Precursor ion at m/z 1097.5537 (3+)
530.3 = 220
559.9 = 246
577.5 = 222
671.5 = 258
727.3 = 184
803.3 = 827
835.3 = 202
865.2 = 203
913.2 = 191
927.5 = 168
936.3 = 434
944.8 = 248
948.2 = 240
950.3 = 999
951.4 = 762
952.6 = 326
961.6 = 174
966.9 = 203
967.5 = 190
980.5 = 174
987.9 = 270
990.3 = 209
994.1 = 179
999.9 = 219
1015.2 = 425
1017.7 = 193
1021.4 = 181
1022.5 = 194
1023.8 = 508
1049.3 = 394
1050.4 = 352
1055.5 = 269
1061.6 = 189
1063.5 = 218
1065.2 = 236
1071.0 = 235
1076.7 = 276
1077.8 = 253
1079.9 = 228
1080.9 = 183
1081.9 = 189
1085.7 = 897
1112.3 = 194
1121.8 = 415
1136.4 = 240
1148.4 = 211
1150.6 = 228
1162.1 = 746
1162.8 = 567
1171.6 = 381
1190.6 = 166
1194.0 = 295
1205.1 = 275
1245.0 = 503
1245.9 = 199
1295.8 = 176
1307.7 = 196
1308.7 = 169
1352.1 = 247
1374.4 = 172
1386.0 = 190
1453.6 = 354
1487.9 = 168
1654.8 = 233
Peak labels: y7 803.3, y8 +M(ox) 950.3, y9 +V 1049.3, y10 +T 1150.6, y25++ 1307.7, y27++ +GV 1386.0, y29++ +GF 1487.9, b8 936.3, b10 +SI 1136.4, b13 +GFL 1453.6, b20++ 1071.0, b21++ +T 1121.8, b23++ +VM(ox) 1245.0, b22-H2O++ 1162.1, y8 isotope 951.4
Best hit: (tmt)-SGFGVDGSSIGFLSITASDLTVM(ox)PDPATFR
How sure: 90%
Formula: C143[13C]4H229N34[15N]O48S | Calculated mass: 3289.6379 Da | Mass error: +0.4 ppm | Explained intensity: 35% | Bonds covered: 10 of 29 | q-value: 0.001 | From protein: Glutamine synthetase (PAPYR_6825, A0ABQ8UJ02) | Residues: 56-85 | Organism: Paratrimastix pyriformis | Observed mass: 3289.639 Da | Order not fixed by the main ion series: G2-F3, G4-V5, D6-S8, S9-I10, G11-L13, S14-L20, P24-R30

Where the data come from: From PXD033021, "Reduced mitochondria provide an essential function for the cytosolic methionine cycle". Organism(s): Paratrimastix pyriformis. Digestion of the proteins employed trypsin. Fragmentation by CID; spectra measured on Orbitrap Fusion. Fragment tolerance: 0.5 m/z.